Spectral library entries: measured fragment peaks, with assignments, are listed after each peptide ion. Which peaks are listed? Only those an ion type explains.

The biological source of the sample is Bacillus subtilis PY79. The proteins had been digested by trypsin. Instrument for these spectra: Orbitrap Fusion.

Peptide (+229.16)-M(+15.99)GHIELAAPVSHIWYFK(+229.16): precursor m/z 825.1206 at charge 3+
1) 110.07 316 = imm(H)
2) 136.08 29 = imm(Y)
3) 169.13 45 = int(PV-28)
4) 197.10 87 = int(SH-28)
5) 197.13 53 = int(PV)
6) 207.09 28 = int(SH-18)
7) 223.16 83 = int(HI-28)
8) 225.10 88 = int(SH)
9) 230.17 287 = cleaved tag
10) 251.15 42 = int(HI)
11) 266.15 62 = int(PVS-18)
12) 284.16 90 = int(PVS)
13) 286.15 52 = b3^2+
14) 338.18 69 = int(SHI)
15) 342.69 60 = b4^2+
16) 376.28 312 = y1
17) 421.22 51 = int(PVSH)
18) 507.29 147 = b3-64
19) 523.35 377 = y2
20) 534.30 36 = int(PVSHI)
21) 571.29 158 = b3
22) 620.37 80 = b4-64
23) 684.37 43 = b4
24) 686.41 505 = y3
25) 749.42 411 = b5-64
26) 813.41 579 = b5
27) 862.50 210 = b6-64
28) 872.49 1000 = y4
29) 926.50 400 = b6
30) 933.54 542 = b7-64
31) 985.57 343 = y5
32) 997.54 614 = b7
33) 1004.58 531 = b8-64
34) 1068.57 480 = b8
35) 1122.63 34 = y6
36) 1209.67 36 = y7
37) 1264.70 35 = b10
38) 1287.73 42 = b11-64
39) 1333.72 44 = b11-18
40) 1405.79 90 = y9
Match confidence: 0.99

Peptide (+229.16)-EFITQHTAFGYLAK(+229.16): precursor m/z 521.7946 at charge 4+
1) 110.07 280 = imm(H)
2) 120.08 91 = imm(F)
3) 136.08 400 = imm(Y)
4) 230.17 242 = cleaved tag
5) 359.21 42 = b1
6) 376.28 646 = y1
7) 447.31 1000 = y2
8) 506.28 120 = b2
9) 560.40 138 = y3
10) 619.37 142 = b3
11) 702.41 60 = b4-18
12) 720.42 193 = b4
13) 820.48 72 = a5
14) 830.46 133 = b5-18
15) 848.47 570 = b5
16) 957.54 108 = a6
17) 985.53 367 = b6
18) 1058.59 118 = a7
19) 1068.57 431 = b7-18
20) 1086.58 604 = b7
21) 1139.61 474 = b8-18
22) 1157.62 327 = b8
23) 1276.69 129 = a9
24) 1286.68 71 = b9-18
25) 1304.69 189 = b9
26) 1343.70 139 = b10-18
27) 1361.71 482 = b10
Match confidence: 0.99